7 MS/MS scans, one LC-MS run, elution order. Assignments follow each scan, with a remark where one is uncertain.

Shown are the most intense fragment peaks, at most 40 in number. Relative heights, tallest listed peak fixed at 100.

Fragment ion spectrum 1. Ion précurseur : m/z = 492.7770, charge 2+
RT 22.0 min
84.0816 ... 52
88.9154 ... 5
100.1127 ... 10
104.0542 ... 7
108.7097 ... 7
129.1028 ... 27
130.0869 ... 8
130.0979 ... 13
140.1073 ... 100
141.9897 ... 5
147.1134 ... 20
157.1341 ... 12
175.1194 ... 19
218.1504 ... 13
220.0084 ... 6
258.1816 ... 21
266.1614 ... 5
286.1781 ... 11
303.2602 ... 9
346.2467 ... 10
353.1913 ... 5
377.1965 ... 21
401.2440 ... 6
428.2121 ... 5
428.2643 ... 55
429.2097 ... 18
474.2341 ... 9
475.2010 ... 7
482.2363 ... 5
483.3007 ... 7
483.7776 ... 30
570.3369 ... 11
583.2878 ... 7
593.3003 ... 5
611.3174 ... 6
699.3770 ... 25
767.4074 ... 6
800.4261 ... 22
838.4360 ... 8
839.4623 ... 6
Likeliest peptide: K[+56.0262]TESHKAK
Match probability: 0.85
Could also be: [+56.0262]-KTESHKAK - 0.05
Intensity explained: 47%; Protein match: Histone H2A type 2-C (H2AC20, Q16777); Protein positions: 120-127; Taxon: Homo sapiens; Measured neutral mass: 983.539 Da
Fragment assignments for the first candidate:
84.0816 ... 52 [Imm-K-NH3]
88.9154 ... 5 [none]
100.1127 ... 10 [none]
104.0542 ... 7 [none]
108.7097 ... 7 [none]
129.1028 ... 27 [y1-H2O]
130.0869 ... 8 [y1-NH3]
130.0979 ... 13 [none]
140.1073 ... 100 [none]
141.9897 ... 5 [none]
147.1134 ... 20 [y1]
157.1341 ... 12 [a1]
175.1194 ... 19 [none]
218.1504 ... 13 [y2]
220.0084 ... 6 [none]
258.1816 ... 21 [a2]
266.1614 ... 5 [none]
286.1781 ... 11 [b2]
303.2602 ... 9 [none]
346.2467 ... 10 [y3]
353.1913 ... 5 [int SHK]
377.1965 ... 21 [none]
401.2440 ... 6 [none]
428.2121 ... 5 [none]
428.2643 ... 55 [none]
429.2097 ... 18 [none]
474.2341 ... 9 [none]
475.2010 ... 7 [none]
482.2363 ... 5 [int ESHK]
483.3007 ... 7 [y4]
483.7776 ... 30 [p-H2O(2+)]
570.3369 ... 11 [y5]
583.2878 ... 7 [none]
593.3003 ... 5 [none]
611.3174 ... 6 [none]
699.3770 ... 25 [y6]
767.4074 ... 6 [b6]
800.4261 ... 22 [y7]
838.4360 ... 8 [b7]
839.4623 ... 6 [none]

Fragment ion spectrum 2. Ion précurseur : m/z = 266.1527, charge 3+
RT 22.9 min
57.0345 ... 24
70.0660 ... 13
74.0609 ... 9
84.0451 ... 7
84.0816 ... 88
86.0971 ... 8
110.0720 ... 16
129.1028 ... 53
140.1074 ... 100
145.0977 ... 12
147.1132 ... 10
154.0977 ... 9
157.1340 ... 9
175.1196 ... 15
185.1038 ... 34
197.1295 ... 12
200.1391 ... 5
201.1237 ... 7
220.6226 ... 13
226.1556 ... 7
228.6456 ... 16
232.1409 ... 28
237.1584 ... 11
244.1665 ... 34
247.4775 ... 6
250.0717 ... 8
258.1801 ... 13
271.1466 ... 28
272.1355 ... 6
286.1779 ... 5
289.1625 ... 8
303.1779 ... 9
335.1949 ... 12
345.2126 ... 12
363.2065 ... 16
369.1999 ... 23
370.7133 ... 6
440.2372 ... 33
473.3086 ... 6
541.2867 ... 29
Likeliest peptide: AK[+56.0262]TAHGR
Match probability: 0.90
Could also be: nothing close
Intensity explained: 32%; Protein match: Probable rRNA-processing protein EBP2 (EBNA1BP2, Q99848); Protein positions: 273-279; Taxon: Homo sapiens; Measured neutral mass: 795.436 Da
Fragment assignments:
57.0345 ... 24 [none]
70.0660 ... 13 [none]
74.0609 ... 9 [Imm-T]
84.0451 ... 7 [none]
84.0816 ... 88 [none]
86.0971 ... 8 [none]
110.0720 ... 16 [Imm-H]
129.1028 ... 53 [none]
140.1074 ... 100 [none]
145.0977 ... 12 [none]
147.1132 ... 10 [none]
154.0977 ... 9 [none]
157.1340 ... 9 [none]
175.1196 ... 15 [y1]
185.1038 ... 34 [y3(2+)]
197.1295 ... 12 [none]
200.1391 ... 5 [none]
201.1237 ... 7 [none]
220.6226 ... 13 [y4(2+)]
226.1556 ... 7 [none]
228.6456 ... 16 [none]
232.1409 ... 28 [y2]
237.1584 ... 11 [none]
244.1665 ... 34 [none]
247.4775 ... 6 [none]
250.0717 ... 8 [none]
258.1801 ... 13 [none]
271.1466 ... 28 [y5(2+)]
272.1355 ... 6 [none]
286.1779 ... 5 [none]
289.1625 ... 8 [none]
303.1779 ... 9 [none]
335.1949 ... 12 [none]
345.2126 ... 12 [none]
363.2065 ... 16 [y6(2+)]
369.1999 ... 23 [y3]
370.7133 ... 6 [none]
440.2372 ... 33 [y4]
473.3086 ... 6 [none]
541.2867 ... 29 [y5]

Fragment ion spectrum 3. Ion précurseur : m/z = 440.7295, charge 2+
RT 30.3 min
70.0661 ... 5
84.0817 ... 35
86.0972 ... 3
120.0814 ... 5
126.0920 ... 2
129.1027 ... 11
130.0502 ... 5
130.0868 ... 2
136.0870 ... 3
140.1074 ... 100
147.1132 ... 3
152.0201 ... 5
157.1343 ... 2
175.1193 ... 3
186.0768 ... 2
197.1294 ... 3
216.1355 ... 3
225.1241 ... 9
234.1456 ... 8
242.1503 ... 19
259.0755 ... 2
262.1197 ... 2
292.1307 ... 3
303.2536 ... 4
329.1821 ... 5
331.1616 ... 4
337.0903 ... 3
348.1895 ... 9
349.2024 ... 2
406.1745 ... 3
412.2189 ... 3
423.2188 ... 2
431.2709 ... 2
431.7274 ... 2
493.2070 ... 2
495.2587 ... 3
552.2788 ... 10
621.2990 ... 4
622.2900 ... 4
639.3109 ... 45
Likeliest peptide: GK[+56.0262]SGFNSK
Match probability: 0.90
Could also be: nothing close
Intensity explained: 56%; Measured neutral mass: 879.444 Da
Fragment assignments:
70.0661 ... 5 [none]
84.0817 ... 35 [Imm-K-NH3]
86.0972 ... 3 [none]
120.0814 ... 5 [Imm-F]
126.0920 ... 2 [none]
129.1027 ... 11 [y1-H2O]
130.0502 ... 5 [none]
130.0868 ... 2 [y1-NH3]
136.0870 ... 3 [none]
140.1074 ... 100 [none]
147.1132 ... 3 [y1]
152.0201 ... 5 [none]
157.1343 ... 2 [none]
175.1193 ... 3 [none]
186.0768 ... 2 [none]
197.1294 ... 3 [none]
216.1355 ... 3 [y2-H2O]
225.1241 ... 9 [b2-NH3]
234.1456 ... 8 [y2]
242.1503 ... 19 [b2]
259.0755 ... 2 [none]
262.1197 ... 2 [int FN]
292.1307 ... 3 [int SGF]
303.2536 ... 4 [none]
329.1821 ... 5 [b3]
331.1616 ... 4 [y3-NH3]
337.0903 ... 3 [none]
348.1895 ... 9 [y3]
349.2024 ... 2 [none]
406.1745 ... 3 [int SGFN]
412.2189 ... 3 [y7(2+)]
423.2188 ... 2 [none]
431.2709 ... 2 [none]
431.7274 ... 2 [p-H2O(2+)]
493.2070 ... 2 [none]
495.2587 ... 3 [y4]
552.2788 ... 10 [y5]
621.2990 ... 4 [y6-H2O]
622.2900 ... 4 [y6-NH3]
639.3109 ... 45 [y6]

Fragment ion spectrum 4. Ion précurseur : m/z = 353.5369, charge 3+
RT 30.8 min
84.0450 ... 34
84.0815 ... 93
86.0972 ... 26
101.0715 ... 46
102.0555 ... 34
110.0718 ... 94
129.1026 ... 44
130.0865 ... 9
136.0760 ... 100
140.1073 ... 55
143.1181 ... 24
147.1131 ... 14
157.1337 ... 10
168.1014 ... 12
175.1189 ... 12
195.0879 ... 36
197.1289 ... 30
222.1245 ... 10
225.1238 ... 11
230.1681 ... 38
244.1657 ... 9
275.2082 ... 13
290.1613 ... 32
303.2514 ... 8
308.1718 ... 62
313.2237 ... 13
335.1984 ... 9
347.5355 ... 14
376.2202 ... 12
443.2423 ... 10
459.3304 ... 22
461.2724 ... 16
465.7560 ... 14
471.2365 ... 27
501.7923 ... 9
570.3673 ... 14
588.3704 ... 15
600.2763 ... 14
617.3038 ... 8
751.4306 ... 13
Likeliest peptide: HGLYEK[+56.0262]KK
Match probability: 0.75
Could also be: HGLYEKK[+56.0262]K - 0.15
Protein match: Small ribosomal subunit protein eS24 (RPS24, P62847); Protein positions: 94-101; Taxon: Homo sapiens; Measured neutral mass: 1057.589 Da
Fragment assignments for the first candidate:
84.0450 ... 34 [Imm-E-H2O]
84.0815 ... 93 [Imm-K-NH3]
86.0972 ... 26 [Imm-L/I]
101.0715 ... 46 [none]
102.0555 ... 34 [Imm-E]
110.0718 ... 94 [Imm-H]
129.1026 ... 44 [y1-H2O]
130.0865 ... 9 [y1-NH3]
136.0760 ... 100 [Imm-Y]
140.1073 ... 55 [none]
143.1181 ... 24 [none]
147.1131 ... 14 [y1]
157.1337 ... 10 [none]
168.1014 ... 12 [none]
175.1189 ... 12 [none]
195.0879 ... 36 [b2]
197.1289 ... 30 [none]
222.1245 ... 10 [none]
225.1238 ... 11 [none]
230.1681 ... 38 [y3(2+)]
244.1657 ... 9 [none]
275.2082 ... 13 [y2]
290.1613 ... 32 [b3-H2O]
303.2514 ... 8 [none]
308.1718 ... 62 [b3]
313.2237 ... 13 [int K[+56.0262]K]
335.1984 ... 9 [none]
347.5355 ... 14 [p-H2O(3+)]
376.2202 ... 12 [y5(2+)]
443.2423 ... 10 [a4]
459.3304 ... 22 [y3]
461.2724 ... 16 [y7(2+)]
465.7560 ... 14 [none]
471.2365 ... 27 [b4]
501.7923 ... 9 [none]
570.3673 ... 14 [y4-H2O]
588.3704 ... 15 [y4]
600.2763 ... 14 [b5]
617.3038 ... 8 [none]
751.4306 ... 13 [y5]

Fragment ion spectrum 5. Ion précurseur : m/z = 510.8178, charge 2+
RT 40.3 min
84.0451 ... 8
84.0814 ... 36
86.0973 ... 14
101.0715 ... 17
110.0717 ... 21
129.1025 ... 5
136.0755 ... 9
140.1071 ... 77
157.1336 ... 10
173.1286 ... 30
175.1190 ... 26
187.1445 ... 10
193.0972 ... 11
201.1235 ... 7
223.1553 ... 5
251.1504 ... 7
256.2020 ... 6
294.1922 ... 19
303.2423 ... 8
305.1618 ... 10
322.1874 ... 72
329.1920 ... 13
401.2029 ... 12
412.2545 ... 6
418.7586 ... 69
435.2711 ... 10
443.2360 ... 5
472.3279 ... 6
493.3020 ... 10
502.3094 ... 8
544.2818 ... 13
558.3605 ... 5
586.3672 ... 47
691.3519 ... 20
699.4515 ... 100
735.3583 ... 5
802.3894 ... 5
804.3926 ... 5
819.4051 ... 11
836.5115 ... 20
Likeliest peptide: K[+56.0262]HLNK[+56.0262]LR
Match probability: 0.85
Could also be: nothing close
Intensity explained: 58%; Protein match: Fatty acyl-CoA reductase 1 (FAR1, Q8WVX9); Protein positions: 458-464; Taxon: Homo sapiens; Measured neutral mass: 1019.621 Da
Fragment assignments:
84.0451 ... 8 [none]
84.0814 ... 36 [none]
86.0973 ... 14 [Imm-L/I]
101.0715 ... 17 [none]
110.0717 ... 21 [Imm-H]
129.1025 ... 5 [none]
136.0755 ... 9 [none]
140.1071 ... 77 [none]
157.1336 ... 10 [a1]
173.1286 ... 30 [none]
175.1190 ... 26 [y1]
187.1445 ... 10 [none]
193.0972 ... 11 [none]
201.1235 ... 7 [none]
223.1553 ... 5 [int HL-CO]
251.1504 ... 7 [int HL]
256.2020 ... 6 [none]
294.1922 ... 19 [a2]
303.2423 ... 8 [none]
305.1618 ... 10 [b2-NH3]
322.1874 ... 72 [b2]
329.1920 ... 13 [none]
401.2029 ... 12 [none]
412.2545 ... 6 [int LNK[+56.0262]]
418.7586 ... 69 [y6(2+)]
435.2711 ... 10 [b3]
443.2360 ... 5 [none]
472.3279 ... 6 [y3]
493.3020 ... 10 [none]
502.3094 ... 8 [p-NH3(2+)]
544.2818 ... 13 [none]
558.3605 ... 5 [none]
586.3672 ... 47 [y4]
691.3519 ... 20 [none]
699.4515 ... 100 [y5]
735.3583 ... 5 [none]
802.3894 ... 5 [none]
804.3926 ... 5 [none]
819.4051 ... 11 [none]
836.5115 ... 20 [y6]

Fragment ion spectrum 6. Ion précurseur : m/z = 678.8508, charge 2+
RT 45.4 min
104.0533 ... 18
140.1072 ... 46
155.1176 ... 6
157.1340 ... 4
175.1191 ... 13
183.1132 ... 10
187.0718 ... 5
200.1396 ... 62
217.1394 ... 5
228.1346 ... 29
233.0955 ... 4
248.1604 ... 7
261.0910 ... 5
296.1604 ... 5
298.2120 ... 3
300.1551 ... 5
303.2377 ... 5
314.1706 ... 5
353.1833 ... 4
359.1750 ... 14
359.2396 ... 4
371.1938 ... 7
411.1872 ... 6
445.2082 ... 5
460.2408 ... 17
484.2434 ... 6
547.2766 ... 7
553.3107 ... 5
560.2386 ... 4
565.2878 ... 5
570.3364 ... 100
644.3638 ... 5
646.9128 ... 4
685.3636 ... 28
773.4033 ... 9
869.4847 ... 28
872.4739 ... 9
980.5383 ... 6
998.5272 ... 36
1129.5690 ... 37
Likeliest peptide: NLMEK[+56.0262]DPNK[+56.0262]R
Match probability: 0.90
Could also be: nothing close
Intensity explained: 70%; Protein match: Calcium/calmodulin-dependent protein kinase type 1D (CAMK1D, Q8IU85); Protein positions: 258-267; Taxon: Homo sapiens; Measured neutral mass: 1355.687 Da
Fragment assignments:
104.0533 ... 18 [Imm-M]
140.1072 ... 46 [none]
155.1176 ... 6 [none]
157.1340 ... 4 [none]
175.1191 ... 13 [y1]
183.1132 ... 10 [none]
187.0718 ... 5 [none]
200.1396 ... 62 [a2]
217.1394 ... 5 [none]
228.1346 ... 29 [b2]
233.0955 ... 4 [int ME-CO]
248.1604 ... 7 [none]
261.0910 ... 5 [int ME]
296.1604 ... 5 [int EK[+56.0262]-H2O]
298.2120 ... 3 [none]
300.1551 ... 5 [int K[+56.0262]D]
303.2377 ... 5 [none]
314.1706 ... 5 [int EK[+56.0262]]
353.1833 ... 4 [none]
359.1750 ... 14 [b3]
359.2396 ... 4 [y2]
371.1938 ... 7 [none]
411.1872 ... 6 [none]
445.2082 ... 5 [none]
460.2408 ... 17 [none]
484.2434 ... 6 [none]
547.2766 ... 7 [none]
553.3107 ... 5 [y4-NH3]
560.2386 ... 4 [int MEK[+56.0262]D]
565.2878 ... 5 [y8(2+)]
570.3364 ... 100 [y4]
644.3638 ... 5 [none]
646.9128 ... 4 [none]
685.3636 ... 28 [y5]
773.4033 ... 9 [none]
869.4847 ... 28 [y6]
872.4739 ... 9 [none]
980.5383 ... 6 [none]
998.5272 ... 36 [y7]
1129.5690 ... 37 [y8]

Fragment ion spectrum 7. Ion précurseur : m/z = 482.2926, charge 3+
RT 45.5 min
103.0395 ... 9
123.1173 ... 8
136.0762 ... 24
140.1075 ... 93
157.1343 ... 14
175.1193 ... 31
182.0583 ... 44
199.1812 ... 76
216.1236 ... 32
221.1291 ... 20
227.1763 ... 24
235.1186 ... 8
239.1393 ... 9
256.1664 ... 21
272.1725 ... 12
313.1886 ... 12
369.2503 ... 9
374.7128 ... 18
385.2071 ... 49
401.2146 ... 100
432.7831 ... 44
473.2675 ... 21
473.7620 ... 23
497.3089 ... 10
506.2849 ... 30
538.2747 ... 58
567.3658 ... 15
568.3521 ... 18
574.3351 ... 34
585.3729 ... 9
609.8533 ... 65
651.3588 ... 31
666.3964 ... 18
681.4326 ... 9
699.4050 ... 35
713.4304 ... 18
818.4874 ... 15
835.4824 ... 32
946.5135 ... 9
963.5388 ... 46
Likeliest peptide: ILAK[+56.0262]QK[+56.0262]IHPER
Match probability: 0.90
Could also be: nothing close
Intensity explained: 54%; Protein match: N-lysine methyltransferase SMYD2 (SMYD2, Q9NRG4); Protein positions: 112-122; Taxon: Homo sapiens; Measured neutral mass: 1443.856 Da
Fragment assignments:
103.0395 ... 9 [none]
123.1173 ... 8 [none]
136.0762 ... 24 [none]
140.1075 ... 93 [none]
157.1343 ... 14 [none]
175.1193 ... 31 [y1]
182.0583 ... 44 [none]
199.1812 ... 76 [a2]
216.1236 ... 32 [none]
221.1291 ... 20 [none]
227.1763 ... 24 [b2]
235.1186 ... 8 [int HP]
239.1393 ... 9 [none]
256.1664 ... 21 [int AK[+56.0262]]
272.1725 ... 12 [none]
313.1886 ... 12 [int K[+56.0262]Q]
369.2503 ... 9 [int LAK[+56.0262]]
374.7128 ... 18 [none]
385.2071 ... 49 [none]
401.2146 ... 100 [y3]
432.7831 ... 44 [none]
473.2675 ... 21 [y7-H2O(2+)]
473.7620 ... 23 [y7-NH3(2+)]
497.3089 ... 10 [int K[+56.0262]QK[+56.0262]]
506.2849 ... 30 [none]
538.2747 ... 58 [y4]
567.3658 ... 15 [none]
568.3521 ... 18 [none]
574.3351 ... 34 [y8(2+)]
585.3729 ... 9 [none]
609.8533 ... 65 [y9(2+)]
651.3588 ... 31 [y5]
666.3964 ... 18 [y10(2+)]
681.4326 ... 9 [none]
699.4050 ... 35 [none]
713.4304 ... 18 [none]
818.4874 ... 15 [none]
835.4824 ... 32 [y6]
946.5135 ... 9 [y7-NH3]
963.5388 ... 46 [y7]

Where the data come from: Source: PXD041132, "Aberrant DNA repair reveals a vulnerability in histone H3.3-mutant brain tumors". The sample was prepared from Homo sapiens. The sample: strain: U2OS; material: cells (histone gel bands from total extract). Digestion: trypsin. Fragmentation: HCD; instrument: Q Exactive HF.